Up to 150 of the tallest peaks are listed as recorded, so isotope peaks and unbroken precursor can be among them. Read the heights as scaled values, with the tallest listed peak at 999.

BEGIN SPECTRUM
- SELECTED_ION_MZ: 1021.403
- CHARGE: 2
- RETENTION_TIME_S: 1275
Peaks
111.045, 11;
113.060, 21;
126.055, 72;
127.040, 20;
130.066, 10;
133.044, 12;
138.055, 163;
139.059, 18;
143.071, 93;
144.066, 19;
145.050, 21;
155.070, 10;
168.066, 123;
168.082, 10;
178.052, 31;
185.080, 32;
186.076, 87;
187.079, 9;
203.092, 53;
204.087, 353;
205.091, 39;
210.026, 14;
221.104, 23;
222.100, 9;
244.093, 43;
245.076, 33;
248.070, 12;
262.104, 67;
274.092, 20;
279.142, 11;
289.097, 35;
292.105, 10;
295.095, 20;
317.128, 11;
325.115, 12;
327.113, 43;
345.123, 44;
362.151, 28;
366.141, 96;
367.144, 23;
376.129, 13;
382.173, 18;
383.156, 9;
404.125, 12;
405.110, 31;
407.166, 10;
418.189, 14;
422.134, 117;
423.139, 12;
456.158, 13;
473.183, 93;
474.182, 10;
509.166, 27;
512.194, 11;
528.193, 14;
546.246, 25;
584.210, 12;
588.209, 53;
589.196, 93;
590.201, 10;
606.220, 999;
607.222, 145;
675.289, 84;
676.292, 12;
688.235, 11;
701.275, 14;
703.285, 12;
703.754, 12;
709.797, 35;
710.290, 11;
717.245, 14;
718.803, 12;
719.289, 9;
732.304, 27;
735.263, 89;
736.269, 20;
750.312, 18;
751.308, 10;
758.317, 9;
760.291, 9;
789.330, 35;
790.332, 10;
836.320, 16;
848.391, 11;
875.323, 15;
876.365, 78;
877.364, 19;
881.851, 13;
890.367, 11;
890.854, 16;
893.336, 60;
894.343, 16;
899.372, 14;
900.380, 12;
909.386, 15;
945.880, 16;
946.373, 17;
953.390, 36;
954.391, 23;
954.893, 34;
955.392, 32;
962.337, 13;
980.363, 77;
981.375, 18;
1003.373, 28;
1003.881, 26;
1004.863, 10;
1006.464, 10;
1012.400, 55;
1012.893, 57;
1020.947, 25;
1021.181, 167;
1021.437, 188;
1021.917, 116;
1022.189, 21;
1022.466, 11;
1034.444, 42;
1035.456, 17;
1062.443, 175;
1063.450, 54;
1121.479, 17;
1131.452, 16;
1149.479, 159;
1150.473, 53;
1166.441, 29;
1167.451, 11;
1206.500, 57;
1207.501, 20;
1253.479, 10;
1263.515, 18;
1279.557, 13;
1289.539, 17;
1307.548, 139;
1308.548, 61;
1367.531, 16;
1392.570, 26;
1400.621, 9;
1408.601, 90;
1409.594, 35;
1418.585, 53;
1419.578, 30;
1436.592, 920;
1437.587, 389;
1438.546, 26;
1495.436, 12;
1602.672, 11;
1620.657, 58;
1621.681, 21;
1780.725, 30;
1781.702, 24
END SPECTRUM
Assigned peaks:
| m/z | ion |
|---|---|
| 262.104 | y_2 |
| 422.134 | y_3 |
| 509.166 | y_4 |
| 606.220 | y_5 |
| 735.263 | y_6 |
| 836.320 | y_7 |
| 893.336 | y_8 |
| 980.363 | y_9 |
| 1166.441 | y_10 |
| 1253.479 | y_11 |
| 1367.531 | y_13 |
| 418.189 | b_3 |
| 546.246 | b_4 |
| 675.289 | b_5 |
| 732.304 | b_6 |
| 789.330 | b_7 |
| 876.365 | b_8 |
| 1062.443 | b_9 |
| 1149.479 | b_10 |
| 1206.500 | b_11 |
| 1307.548 | b_12 |
| 1436.592 | b_13 |
| 718.803 | b_13^2 |
| 1620.657 | b_15 |
| 1780.725 | b_16 |
| 890.854 | b_16^2 |
| 954.893 | b_17^2 |
| 244.093 | y_2-H2O |
| 245.076 | y_2-NH3 |
| 404.125 | y_3-H2O |
| 405.110 | y_3-NH3 |
| 588.209 | y_5-H2O |
| 589.196 | y_5-NH3 |
| 717.245 | y_6-H2O |
| 875.323 | y_8-H2O |
| 1131.452 | b_10-H2O |
| 1289.539 | b_12-H2O |
| 1418.585 | b_13-H2O |
| 709.797 | b_13-H2O^2 |
| 710.290 | b_13-NH3^2 |
| 758.317 | b_14-H2O^2 |
| 1602.672 | b_15-H2O |
| 881.851 | b_16-H2O^2 |
| 945.880 | b_17-H2O^2 |
| 1034.444 | a_9 |
| 1121.479 | a_10 |
| 1279.557 | a_12 |
| 1408.601 | a_13 |
| 1012.400 | precursor-H2O^2 |
| 248.070 | int. SC(+57.02) |
| 289.097 | int. C(+57.02)Q |
| 327.113 | int. PSC(+57.02)-H2O |
| 345.123 | int. PSC(+57.02) |
| 376.129 | int. SC(+57.02)Q |
| 473.183 | int. PSC(+57.02)Q |
| 133.044 | imm. C(cam) |
| 423.139 | y_3+i |
| 474.182 | int. PSC(+57.02)Q+i |
| 590.201 | y_5-NH3+i |
| 607.222 | y_5+i |
| 676.292 | b_5+i |
| 736.269 | y_6+i |
| 790.332 | b_7+i |
| 877.364 | b_8+i |
| 894.343 | y_8+i |
| 946.373 | b_17-H2O^2+i |
| 955.392 | b_17^2+i |
| 981.375 | y_9+i |
| 1012.893 | precursor-H2O^2+i |
| 1035.456 | a_9+i |
| 1063.450 | b_9+i |
| 1150.473 | b_10+i |
| 1167.451 | y_10+i |
| 1207.501 | b_11+i |
| 1308.548 | b_12+i |
| 1409.594 | a_13+i |
| 1419.578 | b_13-H2O+i |
| 1437.587 | b_13+i |
Shortlist:
1. RTC(+57.02)QEGGSWSGTEPSC(+57.02)QD (confidence 0.99)
Chemical formula: C79H120N26O34S2
Calculated monoisotopic mass: 2040.7902 Da
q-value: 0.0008
Source protein: Complement factor B (CFB, P00751)
Location: 203-220
Protein's organism: Homo sapiens
Order not fixed by the main ion series: R1-C3

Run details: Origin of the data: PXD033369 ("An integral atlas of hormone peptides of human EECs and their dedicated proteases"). The sample material stems from Homo sapiens. No digest: the peptides were measured without adding a protease. Source instrument: Orbitrap Exploris 480.